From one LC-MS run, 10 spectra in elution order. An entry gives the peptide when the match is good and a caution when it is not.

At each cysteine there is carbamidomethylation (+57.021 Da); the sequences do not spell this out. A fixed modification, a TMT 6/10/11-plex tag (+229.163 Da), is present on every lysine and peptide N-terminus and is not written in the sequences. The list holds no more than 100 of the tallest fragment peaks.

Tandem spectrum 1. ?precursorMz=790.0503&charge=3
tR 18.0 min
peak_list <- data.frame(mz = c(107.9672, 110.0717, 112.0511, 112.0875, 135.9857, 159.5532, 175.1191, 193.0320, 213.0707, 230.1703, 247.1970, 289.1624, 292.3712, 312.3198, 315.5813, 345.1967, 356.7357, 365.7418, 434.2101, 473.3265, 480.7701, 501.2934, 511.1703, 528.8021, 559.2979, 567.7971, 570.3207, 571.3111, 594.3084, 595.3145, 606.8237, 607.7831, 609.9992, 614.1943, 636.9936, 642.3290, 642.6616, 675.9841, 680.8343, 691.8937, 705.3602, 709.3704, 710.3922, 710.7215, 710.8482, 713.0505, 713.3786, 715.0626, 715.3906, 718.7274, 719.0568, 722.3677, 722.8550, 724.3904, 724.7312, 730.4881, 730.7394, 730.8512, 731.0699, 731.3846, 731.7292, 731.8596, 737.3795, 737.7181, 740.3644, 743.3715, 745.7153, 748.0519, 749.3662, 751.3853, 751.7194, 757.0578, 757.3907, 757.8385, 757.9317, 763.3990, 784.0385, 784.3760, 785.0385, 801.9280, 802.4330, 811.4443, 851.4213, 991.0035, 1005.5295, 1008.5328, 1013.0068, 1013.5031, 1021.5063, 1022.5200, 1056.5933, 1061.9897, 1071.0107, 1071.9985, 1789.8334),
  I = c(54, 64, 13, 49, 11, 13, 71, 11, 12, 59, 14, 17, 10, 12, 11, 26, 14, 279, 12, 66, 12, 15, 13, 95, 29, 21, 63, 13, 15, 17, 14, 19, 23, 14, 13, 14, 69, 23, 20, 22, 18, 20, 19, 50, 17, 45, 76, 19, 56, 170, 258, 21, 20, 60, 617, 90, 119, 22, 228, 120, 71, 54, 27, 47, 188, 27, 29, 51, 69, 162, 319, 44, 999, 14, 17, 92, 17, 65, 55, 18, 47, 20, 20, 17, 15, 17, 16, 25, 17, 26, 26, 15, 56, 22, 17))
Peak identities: 473.3265 = y2 +PK, 365.7418 = y4++ +TR, 1056.5933 = y7 +PND, 528.8021 = y7++, 345.1967 = b1 +D, 501.2934 = b2 +R, 356.7357 = y4-H2O++, 606.8237 = y9-H3PO4++, 801.9280 = y12-H3PO4++, 570.3207 = b3-H3PO4, 480.7701 = b6-H3PO4++, 607.7831 = b8-H3PO4++, 757.3907 = precursor-H3PO4+++, 784.0385 = precursor-H2O+++, 784.3760 = precursor-NH3+++, 110.0717 = imm. H, 112.0875 = imm. R-NH3, 230.1703 = whole tag
Candidates:
  DRS(ph)PHRSS(ph)PNDTRPK	0.85
  DRS(ph)PHRS(ph)SPNDTRPK	0.10
The fragments leave the site open.
PTMs: phosphorylation on S3 and phosphorylation on S8
Matched intensity: 31%
Taxon: Mus musculus

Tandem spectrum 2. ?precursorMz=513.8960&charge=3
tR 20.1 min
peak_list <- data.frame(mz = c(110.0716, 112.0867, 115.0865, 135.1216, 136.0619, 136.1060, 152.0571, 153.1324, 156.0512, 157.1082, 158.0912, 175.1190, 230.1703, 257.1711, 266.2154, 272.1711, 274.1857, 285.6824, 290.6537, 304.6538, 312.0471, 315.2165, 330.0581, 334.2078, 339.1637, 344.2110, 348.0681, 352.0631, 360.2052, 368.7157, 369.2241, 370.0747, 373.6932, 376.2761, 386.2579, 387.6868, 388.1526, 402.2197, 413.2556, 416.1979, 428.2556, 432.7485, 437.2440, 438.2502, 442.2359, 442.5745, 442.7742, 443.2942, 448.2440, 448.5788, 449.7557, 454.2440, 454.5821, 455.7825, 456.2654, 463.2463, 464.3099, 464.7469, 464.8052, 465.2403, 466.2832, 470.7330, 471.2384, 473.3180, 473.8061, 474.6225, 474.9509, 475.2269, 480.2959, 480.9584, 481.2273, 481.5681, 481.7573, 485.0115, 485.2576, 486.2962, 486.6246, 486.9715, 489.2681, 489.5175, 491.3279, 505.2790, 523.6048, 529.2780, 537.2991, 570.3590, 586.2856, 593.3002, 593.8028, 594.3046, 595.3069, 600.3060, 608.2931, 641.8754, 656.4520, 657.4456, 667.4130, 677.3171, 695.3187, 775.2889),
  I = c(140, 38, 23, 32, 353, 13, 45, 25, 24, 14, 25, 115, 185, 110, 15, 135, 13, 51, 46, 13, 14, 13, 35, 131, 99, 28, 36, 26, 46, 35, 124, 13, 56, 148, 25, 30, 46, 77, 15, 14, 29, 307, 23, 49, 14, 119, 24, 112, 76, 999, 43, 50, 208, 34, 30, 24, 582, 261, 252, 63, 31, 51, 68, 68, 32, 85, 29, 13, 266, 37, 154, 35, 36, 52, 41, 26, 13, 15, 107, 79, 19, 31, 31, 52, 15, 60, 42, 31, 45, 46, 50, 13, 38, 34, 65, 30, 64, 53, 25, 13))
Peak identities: 376.2761 = y1 +K, 257.1711 = y2++ +H, 570.3590 = y3 +G, 285.6824 = y3++, 667.4130 = y4 +P, 334.2078 = y4++, 402.2197 = b2 +GD, 368.7157 = y5-H3PO4++, 437.2440 = y6-H3PO4++, 471.2384 = b3-H3PO4, 608.2931 = b4-H3PO4, 304.6538 = b4-H3PO4++, 388.1526 = b5-H3PO4++, 110.0716 = imm. H, 230.1703 = whole tag
Candidates:
  GDS(ph)HS(ph)PGHK	0.90
PTMs: phosphorylation on S3 and phosphorylation on S5
Matched intensity: 15%
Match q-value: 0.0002
Taxon: Mus musculus

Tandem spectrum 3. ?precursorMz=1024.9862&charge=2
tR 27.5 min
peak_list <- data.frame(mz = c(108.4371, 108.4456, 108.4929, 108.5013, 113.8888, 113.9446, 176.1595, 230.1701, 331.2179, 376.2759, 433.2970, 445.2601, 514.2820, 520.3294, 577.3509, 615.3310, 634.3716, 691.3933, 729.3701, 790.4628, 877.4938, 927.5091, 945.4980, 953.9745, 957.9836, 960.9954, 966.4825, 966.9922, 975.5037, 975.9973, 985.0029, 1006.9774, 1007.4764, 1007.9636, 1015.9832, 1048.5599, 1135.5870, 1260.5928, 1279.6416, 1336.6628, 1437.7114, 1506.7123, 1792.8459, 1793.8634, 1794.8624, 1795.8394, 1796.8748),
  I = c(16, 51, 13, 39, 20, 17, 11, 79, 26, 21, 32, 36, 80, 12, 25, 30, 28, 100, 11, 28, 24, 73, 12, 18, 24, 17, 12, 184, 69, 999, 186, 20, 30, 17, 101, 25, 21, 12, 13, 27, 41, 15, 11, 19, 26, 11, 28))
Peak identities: 376.2759 = y1 +K, 433.2970 = y2 +G, 520.3294 = y3 +S, 577.3509 = y4 +G, 634.3716 = y5 +G, 691.3933 = y6 +G, 790.4628 = y7 +V, 877.4938 = y8 +S, 1048.5599 = y10 +GN, 1135.5870 = y11 +S, 1279.6416 = y13 +GS, 1336.6628 = y14 +G, 1437.7114 = y15 +T, 331.2179 = b1 +T, 445.2601 = b2 +N, 514.2820 = b3-H3PO4, 615.3310 = b4-H3PO4, 729.3701 = b6-H3PO4, 1260.5928 = b12-H3PO4, 975.9973 = precursor-H3PO4++, 1015.9832 = precursor-H2O++, 230.1701 = whole tag
Candidates:
  TNS(ph)TGGSSGNSVGGGSGK	0.98
PTMs: phosphorylation on S3
Matched intensity: 65%
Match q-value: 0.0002
Taxon: Mus musculus

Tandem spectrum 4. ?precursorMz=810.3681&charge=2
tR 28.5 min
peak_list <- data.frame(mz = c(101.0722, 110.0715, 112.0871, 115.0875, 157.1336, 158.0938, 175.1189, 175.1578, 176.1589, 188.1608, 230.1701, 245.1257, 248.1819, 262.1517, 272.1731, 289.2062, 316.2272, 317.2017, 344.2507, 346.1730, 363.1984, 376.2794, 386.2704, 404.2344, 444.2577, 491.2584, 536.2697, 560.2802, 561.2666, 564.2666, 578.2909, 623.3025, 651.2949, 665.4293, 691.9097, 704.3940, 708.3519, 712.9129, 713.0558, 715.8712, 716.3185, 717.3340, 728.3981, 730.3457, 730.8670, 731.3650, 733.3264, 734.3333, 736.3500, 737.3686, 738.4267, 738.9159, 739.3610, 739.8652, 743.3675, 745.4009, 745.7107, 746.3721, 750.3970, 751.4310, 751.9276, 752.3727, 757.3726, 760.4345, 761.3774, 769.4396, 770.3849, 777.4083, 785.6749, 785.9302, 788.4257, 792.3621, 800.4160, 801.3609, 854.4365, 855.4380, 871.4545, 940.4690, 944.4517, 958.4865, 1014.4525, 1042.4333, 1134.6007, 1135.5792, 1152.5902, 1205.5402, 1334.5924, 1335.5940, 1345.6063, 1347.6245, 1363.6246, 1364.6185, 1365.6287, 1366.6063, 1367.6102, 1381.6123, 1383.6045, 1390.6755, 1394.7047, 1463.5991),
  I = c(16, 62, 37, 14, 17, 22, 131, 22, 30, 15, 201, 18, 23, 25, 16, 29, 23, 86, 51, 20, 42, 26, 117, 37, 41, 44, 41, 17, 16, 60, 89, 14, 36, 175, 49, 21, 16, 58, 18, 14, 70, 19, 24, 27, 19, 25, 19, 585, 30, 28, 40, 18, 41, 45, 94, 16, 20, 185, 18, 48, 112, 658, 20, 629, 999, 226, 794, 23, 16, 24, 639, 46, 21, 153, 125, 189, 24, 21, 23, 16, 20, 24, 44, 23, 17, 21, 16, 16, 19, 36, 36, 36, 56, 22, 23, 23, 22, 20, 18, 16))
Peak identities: 175.1189 = y1 +R, 262.1517 = y2 +S, 363.1984 = y3 +T, 491.2584 = y4 +Q, 578.2909 = y5 +S, 788.4257 = y7 +PL, 317.2017 = b1 +S, 404.2344 = b2 +S, 564.2666 = b3 +C, 651.2949 = b4 +S, 1042.4333 = b7 +T(ph)PL, 158.0938 = y1-NH3, 245.1257 = y2-NH3, 346.1730 = y3-NH3, 560.2802 = y5-H2O, 561.2666 = y5-NH3, 871.4545 = y8-H3PO4, 958.4865 = y9-H3PO4, 1205.5402 = y11-H3PO4, 734.3333 = b5-H3PO4, 1347.6245 = b11-H3PO4, 289.2062 = a1, 536.2697 = a3, 623.3025 = a4, 1014.4525 = a7, 761.3774 = precursor-H3PO4++, 801.3609 = precursor-H2O++, 101.0722 = imm. Q, 112.0871 = imm. R-NH3, 230.1701 = whole tag
Candidates:
  SSCST(ph)PLSQTSR	0.98
PTMs: phosphorylation on T5
Matched intensity: 42%
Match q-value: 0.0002
Taxon: Mus musculus

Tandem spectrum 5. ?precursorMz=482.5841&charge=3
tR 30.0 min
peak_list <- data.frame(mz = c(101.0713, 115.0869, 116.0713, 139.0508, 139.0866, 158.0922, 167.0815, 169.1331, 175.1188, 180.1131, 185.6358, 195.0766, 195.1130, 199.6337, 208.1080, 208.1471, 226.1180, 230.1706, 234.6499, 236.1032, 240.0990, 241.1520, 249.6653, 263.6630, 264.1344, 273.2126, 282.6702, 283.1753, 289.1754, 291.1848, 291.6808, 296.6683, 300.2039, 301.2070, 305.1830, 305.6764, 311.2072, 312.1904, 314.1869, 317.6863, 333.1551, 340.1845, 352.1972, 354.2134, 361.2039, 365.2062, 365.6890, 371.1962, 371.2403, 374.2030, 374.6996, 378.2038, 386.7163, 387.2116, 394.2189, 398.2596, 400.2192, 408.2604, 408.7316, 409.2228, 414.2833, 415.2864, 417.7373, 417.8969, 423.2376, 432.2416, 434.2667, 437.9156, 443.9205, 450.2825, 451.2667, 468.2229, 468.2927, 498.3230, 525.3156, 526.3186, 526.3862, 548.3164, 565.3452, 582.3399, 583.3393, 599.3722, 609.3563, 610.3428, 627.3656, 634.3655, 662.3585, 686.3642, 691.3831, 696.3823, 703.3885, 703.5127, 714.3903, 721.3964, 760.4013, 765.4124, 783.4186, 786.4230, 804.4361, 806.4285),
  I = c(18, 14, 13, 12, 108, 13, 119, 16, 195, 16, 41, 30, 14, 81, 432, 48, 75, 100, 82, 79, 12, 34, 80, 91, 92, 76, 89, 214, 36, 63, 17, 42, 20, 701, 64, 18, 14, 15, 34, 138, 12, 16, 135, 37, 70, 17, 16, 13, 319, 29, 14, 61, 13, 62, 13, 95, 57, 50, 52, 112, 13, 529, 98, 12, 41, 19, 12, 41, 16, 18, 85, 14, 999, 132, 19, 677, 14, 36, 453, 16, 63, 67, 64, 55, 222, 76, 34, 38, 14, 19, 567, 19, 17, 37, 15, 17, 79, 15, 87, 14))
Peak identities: 175.1188 = y1 +R, 371.2403 = y3 +PV, 468.2927 = y4 +P, 234.6499 = y4++, 565.3452 = y5 +P, 283.1753 = y5++, 301.2070 = b1 +A, 398.2596 = b2 +P, 526.3186 = b3 +Q, 627.3656 = b4 +T, 158.0922 = y1-NH3, 354.2134 = y3-NH3, 450.2825 = y4-H2O, 451.2667 = y4-NH3, 548.3164 = y5-NH3, 634.3655 = y6-H3PO4, 317.6863 = y6-H3PO4++, 721.3964 = y7-H3PO4, 361.2039 = y7-H3PO4++, 609.3563 = b4-H2O, 610.3428 = b4-NH3, 696.3823 = b5-H2O, 783.4186 = b6-H3PO4, 273.2126 = a1, 498.3230 = a3, 599.3722 = a4, 195.1130 = internal PP, 226.1180 = internal PQ, 101.0713 = imm. Q, 230.1706 = whole tag
Candidates:
  APQTSS(ph)PPPVR	0.99
PTMs: phosphorylation on S6
Matched intensity: 55%
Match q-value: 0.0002
Taxon: Mus musculus

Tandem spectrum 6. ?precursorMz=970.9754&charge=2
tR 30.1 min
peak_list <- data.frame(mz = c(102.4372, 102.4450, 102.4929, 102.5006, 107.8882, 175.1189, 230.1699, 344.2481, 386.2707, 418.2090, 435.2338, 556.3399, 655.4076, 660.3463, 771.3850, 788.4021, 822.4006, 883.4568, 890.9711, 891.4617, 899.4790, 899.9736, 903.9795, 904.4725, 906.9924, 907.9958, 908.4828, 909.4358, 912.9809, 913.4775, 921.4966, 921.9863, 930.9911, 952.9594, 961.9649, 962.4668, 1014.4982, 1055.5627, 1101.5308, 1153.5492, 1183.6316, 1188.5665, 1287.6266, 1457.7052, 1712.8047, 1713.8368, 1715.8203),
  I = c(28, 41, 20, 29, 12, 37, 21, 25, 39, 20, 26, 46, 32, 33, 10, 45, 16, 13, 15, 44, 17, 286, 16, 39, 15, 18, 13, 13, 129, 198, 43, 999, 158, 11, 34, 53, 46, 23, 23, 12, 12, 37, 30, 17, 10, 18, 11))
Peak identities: 175.1189 = y1 +R, 435.2338 = y3 +PY, 660.3463 = y5 +PQ, 788.4021 = y6 +Q, 1014.4982 = y8 +PE, 1101.5308 = y9 +S, 1188.5665 = y10 +S, 1287.6266 = y11 +V, 386.2707 = b1 +R, 1153.5492 = b8, 418.2090 = y3-NH3, 1457.7052 = y13-H3PO4, 556.3399 = b3-H3PO4, 655.4076 = b4-H3PO4, 822.4006 = b5-H2O, 909.4358 = b6-H2O, 1055.5627 = b8-H3PO4, 1183.6316 = b9-H3PO4, 921.9863 = precursor-H3PO4++, 961.9649 = precursor-H2O++, 962.4668 = precursor-NH3++, 230.1699 = whole tag
Candidates:
  RTS(ph)VSSPEQPQPYR	0.70
  RT(ph)SVSSPEQPQPYR	0.25
The fragments leave the site open.

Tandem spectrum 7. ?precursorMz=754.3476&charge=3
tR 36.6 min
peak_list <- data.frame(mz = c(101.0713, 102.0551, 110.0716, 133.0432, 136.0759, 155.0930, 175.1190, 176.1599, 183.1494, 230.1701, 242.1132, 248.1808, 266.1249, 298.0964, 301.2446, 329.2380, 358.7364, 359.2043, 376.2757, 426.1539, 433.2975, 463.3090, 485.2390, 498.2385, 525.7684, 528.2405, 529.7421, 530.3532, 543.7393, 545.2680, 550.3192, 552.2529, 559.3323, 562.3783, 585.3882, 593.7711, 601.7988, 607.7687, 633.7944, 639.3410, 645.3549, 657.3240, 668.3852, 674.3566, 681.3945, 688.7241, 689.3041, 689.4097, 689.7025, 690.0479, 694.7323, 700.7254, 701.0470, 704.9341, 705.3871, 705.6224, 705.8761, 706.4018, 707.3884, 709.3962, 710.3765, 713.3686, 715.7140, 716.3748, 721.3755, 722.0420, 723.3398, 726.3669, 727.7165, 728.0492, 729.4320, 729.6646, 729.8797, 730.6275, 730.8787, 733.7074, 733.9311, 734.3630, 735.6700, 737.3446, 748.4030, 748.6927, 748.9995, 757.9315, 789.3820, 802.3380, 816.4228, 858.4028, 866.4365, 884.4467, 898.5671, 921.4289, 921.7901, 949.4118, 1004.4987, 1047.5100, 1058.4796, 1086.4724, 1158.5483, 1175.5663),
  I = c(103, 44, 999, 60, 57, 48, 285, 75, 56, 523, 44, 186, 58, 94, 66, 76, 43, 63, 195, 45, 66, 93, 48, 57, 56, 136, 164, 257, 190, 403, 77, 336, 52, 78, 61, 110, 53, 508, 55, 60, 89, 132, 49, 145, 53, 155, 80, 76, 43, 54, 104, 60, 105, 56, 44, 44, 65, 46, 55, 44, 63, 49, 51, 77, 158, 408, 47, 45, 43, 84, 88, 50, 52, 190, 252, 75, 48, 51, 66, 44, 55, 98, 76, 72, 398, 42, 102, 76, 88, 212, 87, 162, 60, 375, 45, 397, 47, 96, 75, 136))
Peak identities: 175.1190 = y1 +R, 545.2680 = y5, 884.4467 = y8 +EPI, 1047.5100 = y9 +Y, 1175.5663 = y10 +Q, 329.2380 = b1 +V, 559.3323 = b3 +TE, 674.3566 = b4 +D, 789.3820 = b5 +D, 949.4118 = b6 +C, 1086.4724 = b7 +H, 543.7393 = b7++, 607.7687 = b8++ +Q, 689.3041 = b9++ +Y, 528.2405 = y5-NH3, 866.4365 = y8-H2O, 1158.5483 = y10-NH3, 301.2446 = a1, 1058.4796 = a7, 242.1132 = internal PGS, 426.1539 = internal CHQ, 101.0713 = imm. Q, 102.0551 = imm. E, 110.0716 = imm. H, 133.0432 = imm. C(cam), 136.0759 = imm. Y, 230.1701 = whole tag
Candidates:
  VTEDDCHQYEPIPGSER	0.99
PTMs: only the fixed ones
Matched intensity: 47%
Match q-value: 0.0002
Taxon: Mus musculus

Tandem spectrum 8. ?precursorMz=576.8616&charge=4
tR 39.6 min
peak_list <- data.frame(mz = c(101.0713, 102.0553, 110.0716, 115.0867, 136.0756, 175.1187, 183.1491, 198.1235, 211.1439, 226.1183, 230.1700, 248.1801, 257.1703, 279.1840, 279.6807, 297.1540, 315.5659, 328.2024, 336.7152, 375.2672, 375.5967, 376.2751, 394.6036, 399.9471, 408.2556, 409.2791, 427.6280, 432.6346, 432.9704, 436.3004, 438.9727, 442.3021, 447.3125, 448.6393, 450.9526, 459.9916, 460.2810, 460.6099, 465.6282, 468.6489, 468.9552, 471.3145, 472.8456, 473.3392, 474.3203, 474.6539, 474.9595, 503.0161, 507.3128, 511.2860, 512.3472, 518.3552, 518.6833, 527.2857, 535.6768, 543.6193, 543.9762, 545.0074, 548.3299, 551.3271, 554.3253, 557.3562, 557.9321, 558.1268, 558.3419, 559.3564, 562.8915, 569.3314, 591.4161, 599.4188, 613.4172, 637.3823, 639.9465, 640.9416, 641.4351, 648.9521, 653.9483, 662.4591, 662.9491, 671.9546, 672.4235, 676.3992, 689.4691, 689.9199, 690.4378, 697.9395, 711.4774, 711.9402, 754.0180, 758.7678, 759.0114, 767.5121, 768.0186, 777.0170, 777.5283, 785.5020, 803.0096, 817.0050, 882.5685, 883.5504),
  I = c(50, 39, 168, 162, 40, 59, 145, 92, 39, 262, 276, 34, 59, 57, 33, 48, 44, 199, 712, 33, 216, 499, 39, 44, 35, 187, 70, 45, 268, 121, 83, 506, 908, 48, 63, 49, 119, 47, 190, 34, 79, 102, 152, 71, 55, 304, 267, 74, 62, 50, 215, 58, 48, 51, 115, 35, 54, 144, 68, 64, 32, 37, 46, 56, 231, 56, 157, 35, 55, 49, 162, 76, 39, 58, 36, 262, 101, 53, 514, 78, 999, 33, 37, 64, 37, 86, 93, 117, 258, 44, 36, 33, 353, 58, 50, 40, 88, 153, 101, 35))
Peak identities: 376.2751 = y1 +K, 447.3125 = y2 +A, 672.4235 = y4 +PQ, 336.7152 = y4++, 785.5020 = y5 +L, 882.5685 = y6 +P, 472.8456 = b2++ +KK, 315.5659 = b2+++, 408.2556 = b4+++ +PT(ph), 711.9402 = b6++ +TV, 474.9595 = b6+++, 507.3128 = b7+++ +P, 817.0050 = b8++ +L, 545.0074 = b8+++, 557.3562 = y3-H2O, 558.3419 = y3-NH3, 328.2024 = y4-NH3++, 562.8915 = b4-H3PO4++, 613.4172 = b5-H3PO4++, 662.9491 = b6-H3PO4++, 711.4774 = b7-H3PO4++, 768.0186 = b8-H3PO4++, 183.1491 = internal PL-CO, 198.1235 = internal PQ-CO, 211.1439 = internal PL, 226.1183 = internal PQ, 297.1540 = internal PQA, 101.0713 = imm. Q, 230.1700 = whole tag
Candidates:
  KKPT(ph)TVPLPQAK	0.90
  KKPTT(ph)VPLPQAK	0.10
The fragments leave the site open.
PTMs: phosphorylation on T4
Matched intensity: 53%
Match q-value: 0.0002
Taxon: Mus musculus

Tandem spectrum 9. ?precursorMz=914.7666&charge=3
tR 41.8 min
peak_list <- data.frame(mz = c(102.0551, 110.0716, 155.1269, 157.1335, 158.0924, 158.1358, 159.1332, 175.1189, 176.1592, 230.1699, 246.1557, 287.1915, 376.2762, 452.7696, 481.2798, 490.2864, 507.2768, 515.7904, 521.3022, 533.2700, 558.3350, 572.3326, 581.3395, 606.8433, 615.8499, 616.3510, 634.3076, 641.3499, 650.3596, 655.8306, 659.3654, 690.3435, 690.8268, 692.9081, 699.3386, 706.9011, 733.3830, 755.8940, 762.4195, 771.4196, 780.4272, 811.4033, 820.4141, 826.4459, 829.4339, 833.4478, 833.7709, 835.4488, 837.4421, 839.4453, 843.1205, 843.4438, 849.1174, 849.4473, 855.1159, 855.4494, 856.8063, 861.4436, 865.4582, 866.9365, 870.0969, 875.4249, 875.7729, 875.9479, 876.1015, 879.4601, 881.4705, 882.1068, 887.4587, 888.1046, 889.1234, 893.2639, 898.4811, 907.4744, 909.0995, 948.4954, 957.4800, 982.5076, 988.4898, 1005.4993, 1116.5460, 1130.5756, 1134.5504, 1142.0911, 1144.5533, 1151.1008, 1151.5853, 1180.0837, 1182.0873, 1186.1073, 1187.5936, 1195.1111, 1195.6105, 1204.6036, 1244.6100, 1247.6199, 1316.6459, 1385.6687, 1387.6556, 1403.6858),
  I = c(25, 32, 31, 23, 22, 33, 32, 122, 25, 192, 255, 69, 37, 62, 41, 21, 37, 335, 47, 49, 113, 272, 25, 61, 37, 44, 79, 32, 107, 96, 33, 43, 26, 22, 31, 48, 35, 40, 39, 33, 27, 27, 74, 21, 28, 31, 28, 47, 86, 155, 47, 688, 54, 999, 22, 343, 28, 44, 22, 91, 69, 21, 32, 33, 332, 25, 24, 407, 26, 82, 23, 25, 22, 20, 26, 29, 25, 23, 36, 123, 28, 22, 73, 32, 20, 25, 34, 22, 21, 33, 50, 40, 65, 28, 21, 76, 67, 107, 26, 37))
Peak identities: 175.1189 = y1 +R, 246.1557 = y2 +A, 533.2700 = y5 +GTE, 733.3830 = y7 +VT, 820.4141 = y8 +S, 1005.4993 = y10 +QG, 1247.6199 = y12 +LE, 287.1915 = b1 +G, 521.3022 = b3 +PH, 452.7696 = b6++ +INR, 481.2798 = b7++ +G, 158.0924 = y1-NH3, 1316.6459 = y13-H3PO4, 1403.6858 = y14-H3PO4, 515.7904 = b8-H3PO4++, 572.3326 = b9-H3PO4++, 615.8499 = b10-H3PO4++, 655.8306 = b10-H2O++, 755.8940 = b12-H3PO4++, 882.1068 = precursor-H3PO4+++, 102.0551 = imm. E, 110.0716 = imm. H, 230.1699 = whole tag, 616.3510 = b10-H3PO4++ iso1
Candidates:
  GPHINRGS(ph)LSS(ph)LEQGSVTGTEAR	0.70
  GPHINRGS(ph)LS(ph)SLEQGSVTGTEAR	0.30
The fragments leave the site open.
Taxon: Mus musculus

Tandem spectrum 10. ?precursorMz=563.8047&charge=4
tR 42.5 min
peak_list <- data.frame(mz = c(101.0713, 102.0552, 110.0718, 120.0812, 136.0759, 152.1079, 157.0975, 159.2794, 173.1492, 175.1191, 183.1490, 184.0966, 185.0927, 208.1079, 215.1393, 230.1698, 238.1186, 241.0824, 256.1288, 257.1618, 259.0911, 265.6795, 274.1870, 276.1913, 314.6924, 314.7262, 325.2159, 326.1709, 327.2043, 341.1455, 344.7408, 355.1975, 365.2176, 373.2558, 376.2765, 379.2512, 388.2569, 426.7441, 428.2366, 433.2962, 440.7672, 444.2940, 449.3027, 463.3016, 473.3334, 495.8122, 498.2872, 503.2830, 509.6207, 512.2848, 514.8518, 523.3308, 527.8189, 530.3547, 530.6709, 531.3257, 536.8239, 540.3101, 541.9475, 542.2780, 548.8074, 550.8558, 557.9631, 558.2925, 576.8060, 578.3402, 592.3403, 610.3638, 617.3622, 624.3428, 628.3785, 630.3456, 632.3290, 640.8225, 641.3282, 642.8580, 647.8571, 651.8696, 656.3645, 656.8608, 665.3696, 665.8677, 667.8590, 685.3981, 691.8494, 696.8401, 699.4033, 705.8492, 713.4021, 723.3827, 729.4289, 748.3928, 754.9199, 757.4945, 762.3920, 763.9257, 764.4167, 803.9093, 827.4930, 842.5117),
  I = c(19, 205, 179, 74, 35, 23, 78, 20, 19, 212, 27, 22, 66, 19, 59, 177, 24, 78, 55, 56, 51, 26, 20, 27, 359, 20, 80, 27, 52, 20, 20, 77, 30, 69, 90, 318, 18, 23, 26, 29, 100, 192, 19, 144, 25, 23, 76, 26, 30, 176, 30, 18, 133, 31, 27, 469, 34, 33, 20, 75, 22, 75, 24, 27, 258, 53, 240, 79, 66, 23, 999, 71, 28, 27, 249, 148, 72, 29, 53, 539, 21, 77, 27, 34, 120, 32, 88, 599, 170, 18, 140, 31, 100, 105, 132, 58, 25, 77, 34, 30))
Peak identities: 175.1191 = y1 +R, 274.1870 = y2 +V, 373.2558 = y3 +V, 444.2940 = y4 +A, 531.3257 = y5 +S, 628.3785 = y6 +P, 314.6924 = y6++, 729.4289 = y7 +T, 365.2176 = y7++, 842.5117 = y8 +L, 344.7408 = b2++ +TK, 428.2366 = b3++ +S(ph), 512.2848 = b5++ +PA, 576.8060 = b6++ +E, 641.3282 = b7++ +E, 705.8492 = b8++ +E, 762.3920 = b9++ +L, 257.1618 = y2-NH3, 610.3638 = y6-H2O, 757.4945 = b3-H3PO4, 379.2512 = b3-H3PO4++, 463.3016 = b5-H3PO4++, 503.2830 = b5-H2O++, 527.8189 = b6-H3PO4++, 592.3403 = b7-H3PO4++, 632.3290 = b7-H2O++, 656.8608 = b8-H3PO4++, 696.8401 = b8-H2O++, 713.4021 = b9-H3PO4++, 763.9257 = b10-H3PO4++, 803.9093 = b10-H2O++, 157.0975 = internal PS-CO, 185.0927 = internal PS, 215.1393 = internal LT, 238.1186 = internal PSA-H2O, 241.0824 = internal EE-H2O, 256.1288 = internal PSA, 259.0911 = internal EE, 355.1975 = internal PSAV, 102.0552 = imm. E, 230.1698 = whole tag
Candidates:
  TKS(ph)PAEEELTPSAVVR	0.80
  T(ph)KSPAEEELTPSAVVR	0.15
The fragments leave the site open.
Taxon: Mus musculus

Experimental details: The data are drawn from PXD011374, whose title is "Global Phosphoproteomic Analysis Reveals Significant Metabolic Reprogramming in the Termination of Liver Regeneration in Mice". organism=Mus musculus. Recorded for this sample: material: liver; extract: phosphopeptides (IMAC enrichment). Enzyme used for proteolysis: trypsin. Setup: Q Exactive Plus, HCD.